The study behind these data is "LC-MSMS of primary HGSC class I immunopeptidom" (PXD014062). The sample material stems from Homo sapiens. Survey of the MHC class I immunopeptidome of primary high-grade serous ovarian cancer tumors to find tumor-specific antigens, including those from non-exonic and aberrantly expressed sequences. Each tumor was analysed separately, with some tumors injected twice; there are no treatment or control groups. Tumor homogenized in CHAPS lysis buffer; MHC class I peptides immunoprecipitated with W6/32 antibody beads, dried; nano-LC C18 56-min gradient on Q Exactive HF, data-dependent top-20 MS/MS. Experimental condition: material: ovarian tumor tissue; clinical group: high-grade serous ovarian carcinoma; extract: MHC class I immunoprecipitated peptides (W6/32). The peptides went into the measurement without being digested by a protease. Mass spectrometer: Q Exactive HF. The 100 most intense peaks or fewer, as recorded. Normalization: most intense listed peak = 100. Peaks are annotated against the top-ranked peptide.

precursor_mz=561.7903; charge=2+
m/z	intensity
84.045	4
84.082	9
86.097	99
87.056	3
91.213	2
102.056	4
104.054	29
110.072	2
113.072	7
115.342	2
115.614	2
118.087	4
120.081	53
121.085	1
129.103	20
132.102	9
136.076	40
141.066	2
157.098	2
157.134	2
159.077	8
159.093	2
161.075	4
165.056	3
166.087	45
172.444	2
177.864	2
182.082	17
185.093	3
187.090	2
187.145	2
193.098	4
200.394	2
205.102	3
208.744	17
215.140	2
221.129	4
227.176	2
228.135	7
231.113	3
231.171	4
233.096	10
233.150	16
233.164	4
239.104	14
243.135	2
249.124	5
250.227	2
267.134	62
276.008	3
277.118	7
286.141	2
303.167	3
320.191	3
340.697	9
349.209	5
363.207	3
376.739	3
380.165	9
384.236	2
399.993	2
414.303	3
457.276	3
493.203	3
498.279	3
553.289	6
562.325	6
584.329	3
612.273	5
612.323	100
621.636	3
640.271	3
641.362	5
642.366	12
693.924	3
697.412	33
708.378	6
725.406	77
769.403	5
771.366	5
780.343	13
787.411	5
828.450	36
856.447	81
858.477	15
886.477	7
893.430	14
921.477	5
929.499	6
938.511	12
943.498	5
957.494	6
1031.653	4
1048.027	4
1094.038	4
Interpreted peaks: 84.045 Imm-Q-NH3, 86.097 Imm-L/I, 87.056 Imm-N, 104.054 Imm-M, 120.081 Imm-F, 121.085 Imm-F isotope, 166.087 y1, 205.102 internal-MT-CO, 228.135 internal-QV, 233.096 internal-MT, 249.124 y2-H2O, 267.134 y2, 363.207 b6 2+, 380.165 y3-H2O, 384.236 b3, 498.279 b4, 584.329 a5, 612.323 b5, 697.412 a6, 708.378 b6-NH3, 725.406 b6, 828.450 a7, 856.447 b7, 929.499 a8, 957.494 b8
Putative peptide: RQVNNLMTF
Chance of being right: 0.99
Calculated monoisotopic mass: 1121.5652 Da
Cleavages seen: 6 of 8
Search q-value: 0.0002
Species: Homo sapiens
Precursor neutral mass: 1121.566 Da